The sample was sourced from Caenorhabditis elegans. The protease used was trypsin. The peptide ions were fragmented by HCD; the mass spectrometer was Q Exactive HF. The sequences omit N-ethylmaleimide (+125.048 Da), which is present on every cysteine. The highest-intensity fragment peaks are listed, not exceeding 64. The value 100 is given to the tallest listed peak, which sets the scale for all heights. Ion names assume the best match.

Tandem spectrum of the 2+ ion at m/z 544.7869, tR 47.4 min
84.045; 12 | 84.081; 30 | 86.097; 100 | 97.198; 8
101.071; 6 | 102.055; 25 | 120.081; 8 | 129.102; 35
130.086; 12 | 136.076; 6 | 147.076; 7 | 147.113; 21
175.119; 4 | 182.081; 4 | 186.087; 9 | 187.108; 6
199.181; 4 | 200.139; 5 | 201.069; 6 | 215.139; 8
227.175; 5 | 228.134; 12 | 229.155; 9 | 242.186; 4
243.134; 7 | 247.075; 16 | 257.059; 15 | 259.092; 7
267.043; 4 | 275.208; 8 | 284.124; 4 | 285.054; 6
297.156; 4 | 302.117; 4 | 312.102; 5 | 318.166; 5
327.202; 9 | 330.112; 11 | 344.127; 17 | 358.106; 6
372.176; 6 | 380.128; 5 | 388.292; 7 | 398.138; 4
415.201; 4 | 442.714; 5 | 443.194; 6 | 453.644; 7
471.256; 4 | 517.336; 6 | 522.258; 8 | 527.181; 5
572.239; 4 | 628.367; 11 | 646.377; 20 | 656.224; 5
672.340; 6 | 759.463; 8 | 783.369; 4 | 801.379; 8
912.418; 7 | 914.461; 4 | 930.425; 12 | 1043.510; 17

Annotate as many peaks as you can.
84.05 = Imm-E-H2O; 84.08 = Imm-K-NH3; 86.10 = Imm-L/I; 102.06 = Imm-E; 129.10 = y1-H2O+; 130.09 = y1-NH3+; 147.11 = y1+; 201.07 = a1+; 275.21 = y2+; 302.12 = a2+; 312.10 = b2-H2O+; 330.11 = b2+; 372.18 = int IEE; 388.29 = y3+; 415.20 = a3+; 443.19 = b3+; 517.34 = y4+; 572.24 = b4+; 628.37 = y5-H2O+; 646.38 = y5+; 759.46 = y6+

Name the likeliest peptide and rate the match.
CTIEELKK (99%)

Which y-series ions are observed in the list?
y1, y2, y3, y4, y5 and y6.

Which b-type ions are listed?
b2, b3 and b4.